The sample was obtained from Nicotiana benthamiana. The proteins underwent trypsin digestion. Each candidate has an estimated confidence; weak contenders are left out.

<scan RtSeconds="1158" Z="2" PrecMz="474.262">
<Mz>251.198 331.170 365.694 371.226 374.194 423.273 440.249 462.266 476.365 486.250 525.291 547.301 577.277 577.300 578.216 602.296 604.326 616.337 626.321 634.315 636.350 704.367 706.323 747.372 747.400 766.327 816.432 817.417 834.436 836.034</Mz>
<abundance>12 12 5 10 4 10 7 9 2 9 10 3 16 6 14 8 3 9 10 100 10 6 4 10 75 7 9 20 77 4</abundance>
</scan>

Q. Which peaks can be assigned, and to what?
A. 462.266 y4 | 577.300 y5 +D | 634.315 y6 +G | 747.400 y7 +I | 834.436 y8 +S | 371.226 b4 | 486.250 b5 +D | 331.170 y3-18 | 365.694 y7-17^2 | 816.432 y8-18 | 817.417 y8-17

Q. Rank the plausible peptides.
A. ISIGDISSR, near certain

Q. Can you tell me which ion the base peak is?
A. m/z: 634.315 | Ion: y6 | Description: the last 6 residues (GDISSR), charge 1+